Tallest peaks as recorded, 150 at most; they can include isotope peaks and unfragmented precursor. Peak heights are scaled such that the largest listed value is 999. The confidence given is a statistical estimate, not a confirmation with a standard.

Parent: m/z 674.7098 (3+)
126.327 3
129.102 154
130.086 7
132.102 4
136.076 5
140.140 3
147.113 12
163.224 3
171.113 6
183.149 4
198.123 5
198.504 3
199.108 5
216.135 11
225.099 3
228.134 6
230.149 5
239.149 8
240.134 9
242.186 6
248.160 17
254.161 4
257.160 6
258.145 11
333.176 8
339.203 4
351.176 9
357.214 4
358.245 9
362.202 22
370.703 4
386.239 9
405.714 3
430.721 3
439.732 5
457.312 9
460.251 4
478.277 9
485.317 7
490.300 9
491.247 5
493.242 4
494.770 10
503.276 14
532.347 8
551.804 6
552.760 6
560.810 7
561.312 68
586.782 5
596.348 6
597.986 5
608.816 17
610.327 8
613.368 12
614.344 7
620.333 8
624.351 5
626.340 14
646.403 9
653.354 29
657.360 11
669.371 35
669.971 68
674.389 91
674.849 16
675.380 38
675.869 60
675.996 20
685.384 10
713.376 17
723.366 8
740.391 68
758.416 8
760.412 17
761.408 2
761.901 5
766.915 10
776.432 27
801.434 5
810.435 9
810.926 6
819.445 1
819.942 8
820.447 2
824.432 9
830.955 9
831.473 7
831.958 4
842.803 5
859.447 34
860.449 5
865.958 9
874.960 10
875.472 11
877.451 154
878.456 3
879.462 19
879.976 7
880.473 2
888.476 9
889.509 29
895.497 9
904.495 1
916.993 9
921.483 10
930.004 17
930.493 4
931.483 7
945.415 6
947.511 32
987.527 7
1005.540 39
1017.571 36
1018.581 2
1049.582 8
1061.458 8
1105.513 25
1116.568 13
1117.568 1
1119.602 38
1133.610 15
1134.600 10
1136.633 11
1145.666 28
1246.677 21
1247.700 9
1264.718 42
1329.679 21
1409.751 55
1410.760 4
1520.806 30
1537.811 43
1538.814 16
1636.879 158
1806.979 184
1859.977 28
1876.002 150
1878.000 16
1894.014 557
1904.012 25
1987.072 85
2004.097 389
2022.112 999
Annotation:
ion	m/z
y1	147.113
y2	248.160
y3	362.202
y4	490.300
y5	653.354
y6	740.391
y6^2	370.703
y7	877.451
y8	1005.540
y8^2	503.276
y9	1133.610
y10	1246.677
y11	1409.751
y12	1537.811
y13	1636.879
y15	1806.979
y16	1894.014
y16^2	947.511
b2	216.135
b4	386.239
b6	613.368
b7	776.432
b8	889.509
b9	1017.571
b10	1145.666
b12^2	685.384
b13^2	766.915
b14^2	830.955
b16	1876.002
y1-H2O	129.102
y1-NH3	130.086
y2-H2O	230.149
y6-NH3	723.366
y7-H2O	859.447
y7-NH3^2	430.721
y8-H2O	987.527
y9-NH3	1116.568
y13-NH3^2	810.435
b2-H2O	198.123
b2-NH3	199.108
b7-H2O	758.416
b11-H2O	1264.718
b15-NH3^2	879.462
a4	358.245
parent	2022.112
int. GI	171.113
int. HS	225.099
int. VQ	228.134
int. SGI-H2O	240.134
int. QK	257.160
int. SGI	258.145
int. SGIV	357.214
int. SYKN	493.242
immonium Y	136.076
y7-H2O+i	860.449
y7+i	878.456
b9+i	1018.581
y9-NH3+i	1117.568
y11+i	1410.760
y12+i	1538.814
Best candidate: KSGIVQYLQKHSYKNTK (prob. 99%)
Mass error: +0.9 ppm
Bonds covered: 15 of 16
Source protein: Endoplasmic reticulum aminopeptidase 1 (ERAP1, Q9NZ08)
Location: 458-474
Taxon: Homo sapiens
Residues whose order the peaks leave open: G3-I4

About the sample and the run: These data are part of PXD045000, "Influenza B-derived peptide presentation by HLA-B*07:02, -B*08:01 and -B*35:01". The biological material was derived from Homo sapiens. The sample: strain: C1R.B*07:02; material: B-lymphoblastoid cells; genotype: transfected with HLA-B*07:02; treatment: uninfected; extract: HLA class I peptides immunopurified with W6/32 antibody; fraction: pool 7. Note that the peptides were measured with no protease digestion. The instrument was Q Exactive.